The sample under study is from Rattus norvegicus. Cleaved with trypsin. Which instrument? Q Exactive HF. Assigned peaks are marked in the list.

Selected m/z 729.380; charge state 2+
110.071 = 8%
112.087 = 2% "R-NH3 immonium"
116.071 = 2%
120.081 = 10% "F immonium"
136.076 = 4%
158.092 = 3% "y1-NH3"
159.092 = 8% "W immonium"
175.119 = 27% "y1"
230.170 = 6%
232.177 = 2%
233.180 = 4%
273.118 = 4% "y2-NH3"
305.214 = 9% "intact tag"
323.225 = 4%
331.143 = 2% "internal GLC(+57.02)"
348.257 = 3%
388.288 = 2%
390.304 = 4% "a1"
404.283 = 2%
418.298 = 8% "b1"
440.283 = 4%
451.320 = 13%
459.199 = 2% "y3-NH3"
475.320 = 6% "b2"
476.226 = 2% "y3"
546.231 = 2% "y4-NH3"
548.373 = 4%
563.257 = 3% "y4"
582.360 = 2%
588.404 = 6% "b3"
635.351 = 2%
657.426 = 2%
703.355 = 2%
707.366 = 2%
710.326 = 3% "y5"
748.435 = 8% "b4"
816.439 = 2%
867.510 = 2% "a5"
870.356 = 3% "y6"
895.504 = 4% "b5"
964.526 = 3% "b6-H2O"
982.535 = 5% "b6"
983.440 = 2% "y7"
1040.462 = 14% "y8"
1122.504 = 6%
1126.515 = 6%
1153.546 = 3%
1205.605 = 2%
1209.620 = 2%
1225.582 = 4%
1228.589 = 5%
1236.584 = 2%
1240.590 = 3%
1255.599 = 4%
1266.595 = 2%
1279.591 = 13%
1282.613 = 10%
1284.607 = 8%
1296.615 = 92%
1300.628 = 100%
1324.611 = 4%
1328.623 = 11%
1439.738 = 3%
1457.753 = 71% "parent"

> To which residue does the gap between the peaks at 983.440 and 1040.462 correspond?
A gap of 57.022 fits glycine (G), residue mass 57.021.

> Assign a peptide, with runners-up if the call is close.
(+304.21)-LGLC(+57.02)FSWDR - high, 99%

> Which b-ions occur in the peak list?
b1, b2, b3, b4, b5 and b6.

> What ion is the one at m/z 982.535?
The peak at m/z 982.535 is b6: the first 6 residues (LGLCFS), charge 1+.

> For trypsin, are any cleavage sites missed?
No missed cleavages.